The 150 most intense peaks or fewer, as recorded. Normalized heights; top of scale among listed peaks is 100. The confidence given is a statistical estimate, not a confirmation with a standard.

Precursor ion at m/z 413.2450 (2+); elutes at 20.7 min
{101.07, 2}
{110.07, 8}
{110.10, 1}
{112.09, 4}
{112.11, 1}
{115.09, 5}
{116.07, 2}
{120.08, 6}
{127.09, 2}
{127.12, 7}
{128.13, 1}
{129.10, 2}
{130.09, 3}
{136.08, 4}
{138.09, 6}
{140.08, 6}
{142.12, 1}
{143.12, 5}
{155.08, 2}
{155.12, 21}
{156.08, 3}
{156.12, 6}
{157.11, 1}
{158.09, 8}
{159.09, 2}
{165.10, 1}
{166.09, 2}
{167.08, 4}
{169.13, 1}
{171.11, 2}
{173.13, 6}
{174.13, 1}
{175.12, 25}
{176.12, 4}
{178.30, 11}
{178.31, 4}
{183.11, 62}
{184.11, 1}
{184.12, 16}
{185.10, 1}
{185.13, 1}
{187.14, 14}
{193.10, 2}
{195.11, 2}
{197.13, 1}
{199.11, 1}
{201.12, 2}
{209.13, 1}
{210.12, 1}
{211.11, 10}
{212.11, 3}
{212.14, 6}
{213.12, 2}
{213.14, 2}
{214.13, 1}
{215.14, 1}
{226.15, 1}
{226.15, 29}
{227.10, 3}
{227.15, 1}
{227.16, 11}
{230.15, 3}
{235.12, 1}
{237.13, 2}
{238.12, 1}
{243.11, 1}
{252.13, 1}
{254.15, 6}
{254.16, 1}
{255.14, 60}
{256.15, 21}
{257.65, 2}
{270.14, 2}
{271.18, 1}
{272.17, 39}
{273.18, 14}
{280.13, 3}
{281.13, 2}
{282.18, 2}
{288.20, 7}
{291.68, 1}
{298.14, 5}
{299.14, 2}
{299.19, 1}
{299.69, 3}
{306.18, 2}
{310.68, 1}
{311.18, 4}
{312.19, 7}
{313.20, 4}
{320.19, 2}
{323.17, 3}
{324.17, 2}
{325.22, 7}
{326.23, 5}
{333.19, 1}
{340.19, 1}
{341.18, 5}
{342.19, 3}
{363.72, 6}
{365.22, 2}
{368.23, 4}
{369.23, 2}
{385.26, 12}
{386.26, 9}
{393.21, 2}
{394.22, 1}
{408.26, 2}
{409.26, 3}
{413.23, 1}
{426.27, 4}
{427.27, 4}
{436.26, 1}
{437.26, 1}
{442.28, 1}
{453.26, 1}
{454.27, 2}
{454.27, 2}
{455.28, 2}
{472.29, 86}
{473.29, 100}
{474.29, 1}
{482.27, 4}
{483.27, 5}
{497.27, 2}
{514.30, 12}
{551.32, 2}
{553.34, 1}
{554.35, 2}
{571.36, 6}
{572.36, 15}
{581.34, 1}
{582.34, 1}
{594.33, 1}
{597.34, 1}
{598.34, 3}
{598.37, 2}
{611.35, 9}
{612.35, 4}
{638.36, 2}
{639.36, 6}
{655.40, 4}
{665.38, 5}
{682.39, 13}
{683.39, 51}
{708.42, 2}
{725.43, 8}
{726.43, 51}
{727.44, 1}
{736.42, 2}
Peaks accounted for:
mz,ion
175.12,y1
187.14,a2
514.30,y4
611.35,y5
158.09,y1-NH3
288.20,y2
312.19,b3
176.12,y1 isotope
612.35,y5 isotope
112.09,imm. R-NH3
257.65,y4++
497.27,y4-NH3
306.18,y5++
594.33,y5-NH3
271.18,y2-NH3
197.13,b2-H2O
157.11,y1-H2O
215.14,b2
Assignment: TLPPELR
Posterior probability: 80%
Neutral mass: 824.475 Da

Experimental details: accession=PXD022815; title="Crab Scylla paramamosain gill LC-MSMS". The sample under study is from Scylla paramamosain. The protease here was trypsin. Precursors were fragmented using HCD; instrument: Orbitrap Fusion Lumos.